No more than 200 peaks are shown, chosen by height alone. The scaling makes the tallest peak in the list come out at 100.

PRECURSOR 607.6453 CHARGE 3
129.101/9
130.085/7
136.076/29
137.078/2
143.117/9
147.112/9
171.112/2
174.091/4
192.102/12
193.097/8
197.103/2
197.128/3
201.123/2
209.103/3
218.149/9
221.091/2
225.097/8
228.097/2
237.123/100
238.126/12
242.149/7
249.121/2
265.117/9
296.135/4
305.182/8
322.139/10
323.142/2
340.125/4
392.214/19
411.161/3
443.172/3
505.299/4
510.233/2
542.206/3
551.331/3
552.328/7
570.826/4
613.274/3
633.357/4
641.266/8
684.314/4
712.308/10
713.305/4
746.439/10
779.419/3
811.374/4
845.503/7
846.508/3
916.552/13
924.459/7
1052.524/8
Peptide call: TYGLMDSHAVLQISSAK, 0.99
Formula: C79H129N21O26S
Error: +0.1 ppm
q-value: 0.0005
Protein match: Basement membrane-specific heparan sulfate proteoglycan core protein (HSPG2, P98160)
Residues: 3160-3176
Order not fixed by the main ion series: T1-Y2, L4-D6, S7-H8
Identified fragments: 237.123 -> a_2, 136.076 -> immonium Y, 392.214 -> y_4, 916.552 -> y_9, 238.126 -> a_2 isotope, 746.439 -> y_7, 322.139 -> b_3, 147.112 -> y_1, 129.101 -> y_1-H2O, 218.149 -> y_2, 143.117 -> int GL-CO, 265.117 -> b_2, 305.182 -> y_3, 193.097 -> int YG-CO, 225.097 -> int SH, 845.503 -> y_8, 130.085 -> y_1-NH3, 242.149 -> int LQ, 633.357 -> y_6, 505.299 -> y_5, 340.125 -> int DSH, 570.826 -> y_11++, 296.135 -> int SHA, 411.161 -> int DSHA, 846.508 -> y_8 isotope, 209.103 -> int HA, 201.123 -> y_2-NH3, 197.103 -> int SH-CO, 171.112 -> int GL, 323.142 -> b_3 isotope, 221.091 -> int YG, 137.078 -> immonium Y isotope

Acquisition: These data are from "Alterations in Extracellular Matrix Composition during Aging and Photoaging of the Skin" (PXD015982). Species of origin: Homo sapiens. Sample details: material: skin, forearm (sun-exposed). Proteins were proteolysed with trypsin. The mass spectrometer was LTQ Orbitrap Velos.